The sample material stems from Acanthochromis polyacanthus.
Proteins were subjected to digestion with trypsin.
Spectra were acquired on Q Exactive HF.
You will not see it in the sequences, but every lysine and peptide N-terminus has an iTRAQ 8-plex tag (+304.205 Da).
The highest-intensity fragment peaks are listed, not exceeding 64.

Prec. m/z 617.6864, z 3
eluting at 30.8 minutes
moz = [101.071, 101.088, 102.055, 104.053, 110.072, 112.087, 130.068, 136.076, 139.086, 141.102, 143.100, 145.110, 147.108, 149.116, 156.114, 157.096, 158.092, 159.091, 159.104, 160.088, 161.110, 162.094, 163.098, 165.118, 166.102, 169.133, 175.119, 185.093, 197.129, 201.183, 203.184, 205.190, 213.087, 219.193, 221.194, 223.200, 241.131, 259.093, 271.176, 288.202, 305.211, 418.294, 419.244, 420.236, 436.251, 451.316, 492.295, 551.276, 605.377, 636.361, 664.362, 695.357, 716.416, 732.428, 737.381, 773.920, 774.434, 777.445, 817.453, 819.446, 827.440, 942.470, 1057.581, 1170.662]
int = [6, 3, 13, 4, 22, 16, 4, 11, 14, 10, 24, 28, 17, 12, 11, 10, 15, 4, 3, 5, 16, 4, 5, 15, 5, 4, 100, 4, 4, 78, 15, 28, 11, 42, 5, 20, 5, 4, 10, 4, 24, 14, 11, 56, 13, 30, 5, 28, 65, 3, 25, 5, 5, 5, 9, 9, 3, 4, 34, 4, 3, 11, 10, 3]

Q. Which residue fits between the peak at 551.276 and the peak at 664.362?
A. The gap comes to 113.086. The residue that fits is leucine or isoleucine (L/I), residue mass 113.084.

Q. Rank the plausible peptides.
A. DMIITRPDIGFLR (very high, 99%)

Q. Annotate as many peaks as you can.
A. 104.053 is immonium M; 112.087 is immonium R-NH3; 158.092 is y1-NH3; 175.119 is y1; 271.176 is y2-NH3; 288.202 is y2; 305.211 is cleaved tag; 420.236 is b1; 492.295 is y4; 551.276 is b2; 605.377 is y5; 636.361 is a3; 664.362 is b3; 716.416 is y12(2+); 773.920 is b11-NH3(2+); 777.445 is b4; 817.453 is y7; 1057.581 is y9-NH3; 1170.662 is y10-NH3

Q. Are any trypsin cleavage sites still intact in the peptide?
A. No missed sites.

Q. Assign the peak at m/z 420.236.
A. m/z 420.236 = b1; the first residue (D), charge 1+.

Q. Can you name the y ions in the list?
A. y1, y2, y4, y5, y7 and y12.